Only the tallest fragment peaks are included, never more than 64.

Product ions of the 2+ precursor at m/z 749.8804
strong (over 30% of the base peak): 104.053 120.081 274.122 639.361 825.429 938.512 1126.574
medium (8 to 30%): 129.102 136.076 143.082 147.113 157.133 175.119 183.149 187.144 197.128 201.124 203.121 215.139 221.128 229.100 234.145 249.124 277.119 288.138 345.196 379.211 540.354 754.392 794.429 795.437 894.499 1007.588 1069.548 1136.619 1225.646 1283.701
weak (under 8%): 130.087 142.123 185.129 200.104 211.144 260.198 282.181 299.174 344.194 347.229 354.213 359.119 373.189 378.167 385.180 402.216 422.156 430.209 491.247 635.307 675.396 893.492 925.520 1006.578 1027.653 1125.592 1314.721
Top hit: AAMVGMLAN[Deamidated]FLGFR (firm)
Mods: deamidation on N9; Formula: C68H107N17O17S2; Error: -0.7 ppm; Matched intensity: 55%; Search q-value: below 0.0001; Source protein: Angiotensinogen (AGT, P01019); Organism: Homo sapiens; Neutral mass: 1497.746 Da
Labelled peaks:
immonium M	104.053
immonium F	120.081
b2	143.082
LA-CO internal	157.133
y1	175.119
LA internal	185.129
b3	274.122
MVG internal	288.138
a4	345.196
b4	373.189
y3	379.211
a5	402.216
b5	430.209
y5	639.361
y6	754.392
y7	825.429
y8	938.512
y9	1069.548
y10	1126.574
y11	1225.646

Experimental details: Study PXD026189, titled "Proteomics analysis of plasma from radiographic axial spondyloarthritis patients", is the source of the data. The biological source of the sample is Homo sapiens. Sample conditions: material: depleted plasma; treatment: adalimumab; clinical group: axial spondyloarthritis, responder. The digestion used trypsin. Acquisition instrument: Q Exactive HF.